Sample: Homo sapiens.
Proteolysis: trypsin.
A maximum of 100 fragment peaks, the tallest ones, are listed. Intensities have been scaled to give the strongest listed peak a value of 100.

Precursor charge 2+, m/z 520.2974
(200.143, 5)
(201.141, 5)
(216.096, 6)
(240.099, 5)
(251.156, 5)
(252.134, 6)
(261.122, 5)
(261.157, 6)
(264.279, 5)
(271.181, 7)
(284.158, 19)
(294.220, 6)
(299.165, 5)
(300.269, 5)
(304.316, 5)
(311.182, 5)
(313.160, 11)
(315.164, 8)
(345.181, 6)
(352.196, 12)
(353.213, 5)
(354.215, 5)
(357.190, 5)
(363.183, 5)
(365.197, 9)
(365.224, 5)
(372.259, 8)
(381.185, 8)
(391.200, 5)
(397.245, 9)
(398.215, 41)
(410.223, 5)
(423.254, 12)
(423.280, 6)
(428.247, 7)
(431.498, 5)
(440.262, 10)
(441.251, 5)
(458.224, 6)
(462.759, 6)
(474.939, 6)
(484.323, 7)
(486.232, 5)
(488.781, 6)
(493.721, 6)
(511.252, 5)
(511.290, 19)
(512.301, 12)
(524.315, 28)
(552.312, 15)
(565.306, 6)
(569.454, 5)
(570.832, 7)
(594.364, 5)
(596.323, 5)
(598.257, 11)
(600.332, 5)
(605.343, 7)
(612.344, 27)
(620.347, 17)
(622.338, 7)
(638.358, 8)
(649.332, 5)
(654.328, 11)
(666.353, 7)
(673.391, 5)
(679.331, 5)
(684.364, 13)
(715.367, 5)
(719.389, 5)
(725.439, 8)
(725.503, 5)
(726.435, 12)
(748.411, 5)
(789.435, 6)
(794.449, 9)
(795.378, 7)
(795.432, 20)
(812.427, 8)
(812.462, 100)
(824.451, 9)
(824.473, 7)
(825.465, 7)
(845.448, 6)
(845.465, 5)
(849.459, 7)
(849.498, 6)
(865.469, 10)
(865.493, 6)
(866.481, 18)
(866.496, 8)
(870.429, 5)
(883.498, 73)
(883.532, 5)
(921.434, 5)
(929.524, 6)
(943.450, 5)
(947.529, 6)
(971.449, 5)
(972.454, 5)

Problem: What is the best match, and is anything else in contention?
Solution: [+57.0215]-VASLTLHNK
Chance of being right: 0.85
Other contenders: something unlisted (confidence 0.15)

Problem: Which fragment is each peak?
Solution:
200.14: a2
261.16: y2
315.16: b3
352.20: int TLH
354.22: y6-18^2
381.19: y3-17
398.22: y3
428.25: b4
511.29: y4
612.34: y5
725.44: y6
794.45: y7-18
795.43: y7-17
812.46: y7
865.49: y8-18
866.48: y8-17
883.50: y8

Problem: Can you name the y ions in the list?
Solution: y2, y3, y4, y5, y6, y7 and y8.

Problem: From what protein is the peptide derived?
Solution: Ankycorbin (RAI14, Q9P0K7), residues 356 to 364.

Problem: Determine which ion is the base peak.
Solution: The ion at m/z 812.462 is y7, corresponding to the last 7 residues (SLTLHNK), charge 1+.